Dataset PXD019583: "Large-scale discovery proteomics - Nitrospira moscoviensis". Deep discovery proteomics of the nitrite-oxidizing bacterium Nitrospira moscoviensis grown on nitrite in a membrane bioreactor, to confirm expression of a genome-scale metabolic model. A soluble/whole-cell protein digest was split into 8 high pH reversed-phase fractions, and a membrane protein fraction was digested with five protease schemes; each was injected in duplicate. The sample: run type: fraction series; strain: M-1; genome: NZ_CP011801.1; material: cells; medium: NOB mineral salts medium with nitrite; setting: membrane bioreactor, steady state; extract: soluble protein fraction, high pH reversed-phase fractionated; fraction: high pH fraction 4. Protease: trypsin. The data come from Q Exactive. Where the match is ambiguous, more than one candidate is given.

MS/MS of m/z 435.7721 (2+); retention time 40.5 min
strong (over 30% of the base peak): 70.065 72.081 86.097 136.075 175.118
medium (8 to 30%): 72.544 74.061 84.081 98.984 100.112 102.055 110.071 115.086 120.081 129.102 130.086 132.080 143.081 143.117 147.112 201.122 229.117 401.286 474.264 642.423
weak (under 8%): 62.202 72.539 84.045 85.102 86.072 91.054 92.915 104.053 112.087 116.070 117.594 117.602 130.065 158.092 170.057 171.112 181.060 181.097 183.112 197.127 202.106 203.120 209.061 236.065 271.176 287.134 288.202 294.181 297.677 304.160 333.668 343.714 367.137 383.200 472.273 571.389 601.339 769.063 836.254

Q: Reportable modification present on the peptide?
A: None to report.

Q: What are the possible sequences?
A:
* VEAGLLIR, very strong

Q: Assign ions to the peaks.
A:
y1 175.118
y2 288.202
y3 401.286
y5 571.389
y6 642.423
b2 229.117
y1-NH3 158.092
y2-NH3 271.176
a2 201.122
immonium V 72.081
immonium E-H2O 84.045
immonium L/I 86.097
immonium E 102.055
immonium R-NH3 112.087

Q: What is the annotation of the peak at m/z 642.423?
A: The ion at m/z 642.423 is y6, corresponding to the last 6 residues (AGLLIR), charge 1+.

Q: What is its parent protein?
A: YhdP central domain-containing protein (NITMOv2_3250, A0A0K2GFA7), residues 178 to 185.